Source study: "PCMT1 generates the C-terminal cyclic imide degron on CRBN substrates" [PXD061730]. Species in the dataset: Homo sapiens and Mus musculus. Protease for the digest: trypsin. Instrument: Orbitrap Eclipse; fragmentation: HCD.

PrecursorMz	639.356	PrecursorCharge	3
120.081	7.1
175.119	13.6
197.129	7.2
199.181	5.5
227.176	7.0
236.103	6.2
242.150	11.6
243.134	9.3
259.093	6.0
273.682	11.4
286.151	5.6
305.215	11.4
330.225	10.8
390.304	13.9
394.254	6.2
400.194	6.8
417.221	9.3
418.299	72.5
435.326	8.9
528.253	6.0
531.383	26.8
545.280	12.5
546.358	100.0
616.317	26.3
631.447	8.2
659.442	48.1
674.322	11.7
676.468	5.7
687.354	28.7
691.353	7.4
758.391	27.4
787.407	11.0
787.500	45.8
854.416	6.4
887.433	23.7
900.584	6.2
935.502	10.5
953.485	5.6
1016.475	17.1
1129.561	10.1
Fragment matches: 175.119 = y1 +R, 417.221 = y3 +NQ, 545.280 = y4 +Q, 616.317 = y5 +A, 687.354 = y6 +A, 758.391 = y7 +A, 887.433 = y8 +E, 1016.475 = y9 +E, 1129.561 = y10 +L, 418.299 = b1 +(tmtpro)-L, 546.358 = b2 +Q, 659.442 = b3 +L, 787.500 = b4 +Q, 900.584 = b5 +L, 286.151 = y2-NH3, 400.194 = y3-NH3, 528.253 = y4-NH3, 390.304 = a1, 631.447 = a3, 242.150 = QL internal, 243.134 = LE internal, 259.093 = EE internal, 305.215 = intact tag
Match: (tmtpro)-LQLQLEEAAAQNQR, probability 99%
Modifications: a TMTpro tag on the N-terminus | Molecular formula: C75[13C]7H139N23[15N]2O27 | Calculated mass: 1915.0448 Da | Intensity explained: 77% | Bond coverage: 12 of 13 | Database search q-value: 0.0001 | Observed mass: 1915.046 Da